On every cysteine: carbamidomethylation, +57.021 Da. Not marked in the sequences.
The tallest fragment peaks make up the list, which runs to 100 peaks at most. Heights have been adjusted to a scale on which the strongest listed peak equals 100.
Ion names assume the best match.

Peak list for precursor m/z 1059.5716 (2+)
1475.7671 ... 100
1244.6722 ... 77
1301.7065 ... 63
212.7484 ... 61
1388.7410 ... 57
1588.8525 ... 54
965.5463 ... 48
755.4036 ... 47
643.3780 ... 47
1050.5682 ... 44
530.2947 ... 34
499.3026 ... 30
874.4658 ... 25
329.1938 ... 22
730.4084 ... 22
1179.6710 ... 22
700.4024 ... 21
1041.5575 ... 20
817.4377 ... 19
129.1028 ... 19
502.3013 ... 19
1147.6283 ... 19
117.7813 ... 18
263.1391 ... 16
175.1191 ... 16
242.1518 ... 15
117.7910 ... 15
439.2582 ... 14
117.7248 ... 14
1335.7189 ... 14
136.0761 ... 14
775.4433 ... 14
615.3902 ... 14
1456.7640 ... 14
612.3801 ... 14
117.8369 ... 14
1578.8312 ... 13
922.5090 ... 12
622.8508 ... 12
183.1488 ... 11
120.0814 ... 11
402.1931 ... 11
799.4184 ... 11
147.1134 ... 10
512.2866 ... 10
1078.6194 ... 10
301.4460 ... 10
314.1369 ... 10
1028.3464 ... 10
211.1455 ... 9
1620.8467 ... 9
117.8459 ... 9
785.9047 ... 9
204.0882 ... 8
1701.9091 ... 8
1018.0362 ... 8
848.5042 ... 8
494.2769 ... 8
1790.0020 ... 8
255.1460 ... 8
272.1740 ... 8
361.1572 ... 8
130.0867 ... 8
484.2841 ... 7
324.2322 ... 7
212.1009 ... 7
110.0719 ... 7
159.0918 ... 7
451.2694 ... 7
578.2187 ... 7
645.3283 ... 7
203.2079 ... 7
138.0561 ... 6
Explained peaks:
1475.7671	y(14)+
1244.6722	y(11)+
1301.7065	y(12)+
1388.7410	y(13)+
1588.8525	y(15)+
643.3780	b(7)+
1050.5682	y(9)+
530.2947	b(6)+
499.3026	y(5)+
874.4658	b(10)+
329.1938	y(3)+
730.4084	b(8)+
817.4377	b(9)+
502.3013	a(6)+
1147.6283	y(10)+
175.1191	y(1)+
136.0761	Y immonium
775.4433	y(7)+
612.3801	y(6)+
922.5090	y(8)+
622.8508	y(11)++
120.0814	F immonium
799.4184	b(9)-H2O+
512.2866	b(6)-H2O+
1701.9091	y(16)+
255.1460	y(2)-NH3+
272.1740	y(2)+
Leading candidate: KGGSSILSSGPPQFYIGLGPR
How sure: 99%
Elemental formula: C96H152N26O28
Calculated monoisotopic mass: 2117.1269 Da
Error: +0.8 ppm
Observed mass: 2117.129 Da

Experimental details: The sample is from Danio rerio. Conditions of this sample: material: gastrointestinal tract. Enzyme used for proteolysis: trypsin. The fragmentation method was HCD, and the measurements were made on Q Exactive HF.